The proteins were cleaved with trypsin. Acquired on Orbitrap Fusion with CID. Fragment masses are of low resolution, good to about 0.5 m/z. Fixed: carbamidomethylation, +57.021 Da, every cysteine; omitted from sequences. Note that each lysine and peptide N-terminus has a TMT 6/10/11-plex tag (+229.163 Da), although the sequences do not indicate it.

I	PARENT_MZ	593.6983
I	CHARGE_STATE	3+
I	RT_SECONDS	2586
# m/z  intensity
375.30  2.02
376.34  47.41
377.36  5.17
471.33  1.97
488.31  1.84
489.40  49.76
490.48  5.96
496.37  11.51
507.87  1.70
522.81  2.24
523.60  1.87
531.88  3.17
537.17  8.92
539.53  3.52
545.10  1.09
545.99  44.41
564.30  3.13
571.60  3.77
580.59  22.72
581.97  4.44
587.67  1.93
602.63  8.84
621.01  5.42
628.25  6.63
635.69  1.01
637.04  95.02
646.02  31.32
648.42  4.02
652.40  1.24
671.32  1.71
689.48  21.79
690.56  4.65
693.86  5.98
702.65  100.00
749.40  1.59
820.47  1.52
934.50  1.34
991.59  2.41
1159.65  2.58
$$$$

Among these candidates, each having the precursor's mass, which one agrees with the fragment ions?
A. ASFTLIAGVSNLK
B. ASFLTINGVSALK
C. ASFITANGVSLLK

C, namely ASFITANGVSLLK. b and y ions with a match: 4 for A, 4 for B and 9 for C.

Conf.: confident, 99%
Explained peaks: 375.30 (b5^2+); 376.34 (y1); 377.36 (y1 M+1); 489.40 (y2); 490.48 (y2 M+1); 496.37 (b8^2+); 537.17 (b9-18^2+); 545.99 (b9^2+); 580.59 (b10-18^2+); 602.63 (y3); 637.04 (b11-18^2+); 646.02 (b11^2+); 648.42 (b4); 689.48 (y4); 690.56 (y4 M+1); 702.65 (b12^2+); 820.47 (b6); 991.59 (b8); 1159.65 (b10-18)